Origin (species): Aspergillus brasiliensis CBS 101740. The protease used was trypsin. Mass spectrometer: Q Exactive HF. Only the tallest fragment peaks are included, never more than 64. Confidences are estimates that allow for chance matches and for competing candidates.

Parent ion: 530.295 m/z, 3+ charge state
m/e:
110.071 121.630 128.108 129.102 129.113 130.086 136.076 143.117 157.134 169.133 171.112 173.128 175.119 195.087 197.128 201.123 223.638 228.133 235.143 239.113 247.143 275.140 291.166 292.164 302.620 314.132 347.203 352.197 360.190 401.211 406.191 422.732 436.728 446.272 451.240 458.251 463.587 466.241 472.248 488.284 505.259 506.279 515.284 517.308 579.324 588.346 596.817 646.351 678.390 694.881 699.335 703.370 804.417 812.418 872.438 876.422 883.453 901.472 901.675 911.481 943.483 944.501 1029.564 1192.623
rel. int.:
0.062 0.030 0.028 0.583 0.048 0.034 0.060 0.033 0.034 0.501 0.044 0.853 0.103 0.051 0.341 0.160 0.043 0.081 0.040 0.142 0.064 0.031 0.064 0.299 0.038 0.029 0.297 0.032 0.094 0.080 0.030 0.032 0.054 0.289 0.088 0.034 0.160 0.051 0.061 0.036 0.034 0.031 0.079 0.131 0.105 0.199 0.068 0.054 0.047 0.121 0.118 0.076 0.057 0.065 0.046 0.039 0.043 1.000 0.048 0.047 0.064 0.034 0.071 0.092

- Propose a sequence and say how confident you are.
  SLPVYKPTDAAVATR - 0.99

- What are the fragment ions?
  - 175.119: y1
- 347.203: y3
- 446.272: y4
- 223.638: y4 2+
- 517.308: y5
- 588.346: y6
- 703.370: y7
- 804.417: y8
- 901.472: y9
- 451.240: y9 2+
- 1029.564: y10
- 515.284: y10 2+
- 1192.623: y11
- 596.817: y11 2+
- 646.351: y12 2+
- 694.881: y13 2+
- 463.587: y13 3+
- 201.123: b2
- 883.453: y9-H2O
- 506.279: y10-H2O 2+
- 173.128: a2
- 143.117: internal-AV-CO
- 169.133: internal-PV-CO
- 171.112: internal-AV
- 197.128: internal-PV
- 292.164: internal-YK
- 314.132: internal-PTD
- 360.190: internal-PVY
- 488.284: internal-PVYK
- 129.113: immonium R
- 136.076: immonium Y